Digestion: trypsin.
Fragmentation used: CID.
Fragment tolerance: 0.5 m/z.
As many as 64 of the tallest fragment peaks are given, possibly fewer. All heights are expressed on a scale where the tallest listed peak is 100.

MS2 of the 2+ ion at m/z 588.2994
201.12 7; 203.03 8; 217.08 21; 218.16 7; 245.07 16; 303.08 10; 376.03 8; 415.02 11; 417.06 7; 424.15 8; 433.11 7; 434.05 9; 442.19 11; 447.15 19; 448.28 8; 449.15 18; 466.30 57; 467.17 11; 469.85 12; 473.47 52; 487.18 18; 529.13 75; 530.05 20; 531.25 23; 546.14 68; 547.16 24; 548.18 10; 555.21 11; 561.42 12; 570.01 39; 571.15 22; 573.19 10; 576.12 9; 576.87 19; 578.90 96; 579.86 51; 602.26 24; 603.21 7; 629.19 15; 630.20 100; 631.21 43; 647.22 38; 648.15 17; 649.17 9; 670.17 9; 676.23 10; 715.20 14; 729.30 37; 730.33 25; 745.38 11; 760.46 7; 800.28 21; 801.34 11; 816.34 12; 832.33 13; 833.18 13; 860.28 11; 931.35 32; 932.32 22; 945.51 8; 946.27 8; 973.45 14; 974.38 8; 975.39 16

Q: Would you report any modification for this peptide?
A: No modifications to list.

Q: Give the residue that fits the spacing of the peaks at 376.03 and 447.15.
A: Measured gap 71.12 versus residue mass 71.04: a match to alanine (A).

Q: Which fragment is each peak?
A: {"303.08": "y2+ +QR", "529.13": "y4+ +PE", "630.20": "y5+ +T", "729.30": "y6+ +V", "800.28": "y7+ +A", "931.35": "y8+ +M", "466.30": "y8++", "245.07": "b2+ +MI", "376.03": "b3+ +M", "447.15": "b4+ +A", "546.14": "b5+ +V", "647.22": "b6+ +T", "629.19": "b6-H2O+", "217.08": "a2+", "578.90": "precursor-H2O++", "530.05": "y4+ M+1", "547.16": "b5+ M+1", "631.21": "y5+ M+1", "648.15": "b6+ M+1", "801.34": "y7+ M+1", "932.32": "y8+ M+1"}

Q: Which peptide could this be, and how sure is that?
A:
1) MIMAVTPEQR: 99%

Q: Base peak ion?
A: The peak at m/z 630.20 belongs to y5+, i.e. the last 5 residues (TPEQR), charge 1+.

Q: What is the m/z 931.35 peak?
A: The annotation at m/z 931.35 is y8+, which stands for the last 8 residues (MAVTPEQR), charge 1+.

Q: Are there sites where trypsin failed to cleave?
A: None present.